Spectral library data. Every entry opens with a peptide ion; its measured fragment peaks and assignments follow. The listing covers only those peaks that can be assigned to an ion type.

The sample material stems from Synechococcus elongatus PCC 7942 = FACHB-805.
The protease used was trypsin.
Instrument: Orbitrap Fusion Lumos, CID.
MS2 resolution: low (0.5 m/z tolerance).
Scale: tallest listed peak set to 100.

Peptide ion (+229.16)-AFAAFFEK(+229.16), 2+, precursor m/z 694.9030
273.2 | 18 = a1
301.2 | 48 = b1
376.3 | 73 = y1
377.3 | 13 = y1 isotope
420.3 | 20 = a2
448.3 | 60 = b2
449.3 | 11 = b2 isotope
487.3 | 5 = y2-H2O
491.3 | 14 = a3
505.4 | 42 = y2
506.4 | 9 = y2 isotope
519.3 | 90 = b3
520.3 | 20 = b3 isotope
590.4 | 100 = b4
591.4 | 32 = b4 isotope
652.4 | 71 = y3
653.4 | 24 = y3 isotope
686.1 | 32 = precursor-H2O++
709.5 | 10 = a5
737.5 | 61 = b5
738.4 | 23 = b5 isotope
799.5 | 88 = y4
800.5 | 38 = y4 isotope
870.5 | 79 = y5
871.5 | 41 = y5 isotope
884.5 | 30 = b6
885.5 | 16 = b6 isotope
941.5 | 70 = y6
942.6 | 31 = y6 isotope
985.6 | 5 = a7
1013.5 | 48 = b7
1014.6 | 27 = b7 isotope
1088.6 | 61 = y7
1089.6 | 31 = y7 isotope
Confidence: 0.99